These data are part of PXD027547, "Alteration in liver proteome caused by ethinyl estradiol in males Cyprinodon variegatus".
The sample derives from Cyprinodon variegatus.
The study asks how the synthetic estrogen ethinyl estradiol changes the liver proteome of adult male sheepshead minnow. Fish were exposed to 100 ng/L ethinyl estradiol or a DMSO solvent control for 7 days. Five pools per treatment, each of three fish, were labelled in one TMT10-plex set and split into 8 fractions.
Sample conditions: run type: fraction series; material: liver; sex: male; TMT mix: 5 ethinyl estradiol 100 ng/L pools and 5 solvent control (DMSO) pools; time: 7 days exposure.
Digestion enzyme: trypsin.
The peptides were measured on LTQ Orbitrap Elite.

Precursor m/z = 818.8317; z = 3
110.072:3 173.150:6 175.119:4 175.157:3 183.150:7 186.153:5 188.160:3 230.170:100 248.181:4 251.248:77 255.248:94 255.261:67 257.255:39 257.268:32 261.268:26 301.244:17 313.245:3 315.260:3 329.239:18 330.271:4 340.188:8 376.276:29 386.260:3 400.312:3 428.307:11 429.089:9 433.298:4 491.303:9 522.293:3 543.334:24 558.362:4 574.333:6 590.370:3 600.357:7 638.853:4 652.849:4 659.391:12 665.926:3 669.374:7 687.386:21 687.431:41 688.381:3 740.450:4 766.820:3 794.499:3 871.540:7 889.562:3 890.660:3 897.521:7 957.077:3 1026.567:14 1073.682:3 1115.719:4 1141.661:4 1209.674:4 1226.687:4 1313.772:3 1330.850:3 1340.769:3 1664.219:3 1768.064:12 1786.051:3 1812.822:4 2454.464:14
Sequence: [+229.1629]-VVDGSPIEVTLAK[+229.1629]PVDK[+229.1629]
How sure: 0.99
Molecular formula: C103[13C]12H195N22[15N]3O32 | Theoretical neutral mass: 2453.4714 Da | Precursor mass error: +0.8 ppm | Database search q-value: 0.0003 | Neutral mass: 2453.473 Da | Order not fixed by the main ion series: P6-I7, V9-T10, A12-K13
Annotated peaks:
- 230.170: intact tag
- 301.244: a1
- 329.239: b1
- 340.188: int. PIE
- 376.276: y1
- 400.312: a2
- 428.307: b2
- 491.303: y2
- 543.334: b3
- 558.362: y6^2
- 590.370: y3
- 600.357: b4
- 659.391: a5
- 669.374: b5-18
- 687.386: b5
- 687.431: y4
- 897.521: b7
- 1026.567: b8
- 1115.719: y6
- 1226.687: b10
- 1768.064: b13
- 2454.464: parent